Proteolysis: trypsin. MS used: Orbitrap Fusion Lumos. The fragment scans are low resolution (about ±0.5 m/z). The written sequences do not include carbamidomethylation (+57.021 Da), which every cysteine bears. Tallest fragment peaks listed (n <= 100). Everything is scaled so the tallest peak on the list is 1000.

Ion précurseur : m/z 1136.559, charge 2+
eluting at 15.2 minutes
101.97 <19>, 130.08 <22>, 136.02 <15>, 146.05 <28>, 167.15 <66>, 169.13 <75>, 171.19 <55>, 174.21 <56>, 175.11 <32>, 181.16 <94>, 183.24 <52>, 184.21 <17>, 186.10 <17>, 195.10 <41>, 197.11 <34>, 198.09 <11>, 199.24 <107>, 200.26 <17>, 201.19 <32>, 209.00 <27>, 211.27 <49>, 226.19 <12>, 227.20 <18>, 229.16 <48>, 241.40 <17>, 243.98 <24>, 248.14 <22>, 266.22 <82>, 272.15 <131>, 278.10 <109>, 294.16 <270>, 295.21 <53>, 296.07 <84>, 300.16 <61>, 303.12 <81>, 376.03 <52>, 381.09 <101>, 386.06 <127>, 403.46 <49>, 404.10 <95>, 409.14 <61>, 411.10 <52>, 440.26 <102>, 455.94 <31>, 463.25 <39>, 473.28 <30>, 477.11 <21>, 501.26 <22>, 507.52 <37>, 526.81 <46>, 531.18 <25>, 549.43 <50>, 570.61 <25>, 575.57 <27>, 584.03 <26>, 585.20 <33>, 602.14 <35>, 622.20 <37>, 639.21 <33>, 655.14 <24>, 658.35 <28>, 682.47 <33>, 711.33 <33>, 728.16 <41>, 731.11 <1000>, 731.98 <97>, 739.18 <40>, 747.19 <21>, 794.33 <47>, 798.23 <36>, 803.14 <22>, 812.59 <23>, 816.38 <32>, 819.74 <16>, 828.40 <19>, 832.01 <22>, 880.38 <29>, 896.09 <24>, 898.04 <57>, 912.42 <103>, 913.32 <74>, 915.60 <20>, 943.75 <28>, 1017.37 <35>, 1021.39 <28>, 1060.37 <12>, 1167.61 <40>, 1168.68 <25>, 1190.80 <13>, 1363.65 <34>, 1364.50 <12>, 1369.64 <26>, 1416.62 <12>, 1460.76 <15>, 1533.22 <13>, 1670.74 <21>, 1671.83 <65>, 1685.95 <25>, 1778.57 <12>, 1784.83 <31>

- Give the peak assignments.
  y1 +R 175.11
y2 +P 272.15
y4 +PA 440.26
y8 912.42
y11 +PAS 1167.61
y13 +PV 1363.65
y13^2 682.47
y14^2 +P 731.11
b2 +(+42.01)-ME 303.12
b3 +T 404.10
b4 +P 501.26
b5 +T 602.14
b3-H2O 386.06
b7-H2O 794.33
a1 146.05
a4 473.28
y8 M+1 913.32
y11 M+1 1168.68
y13 M+1 1364.50

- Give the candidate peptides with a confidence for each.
  (+42.01)-METPTPLPPVPASPTCNPAPR (confident)

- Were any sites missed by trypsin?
  The peptide contains none.

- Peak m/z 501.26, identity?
  Peak at m/z 501.26, assigned b4: the first 4 residues (METP), charge 1+.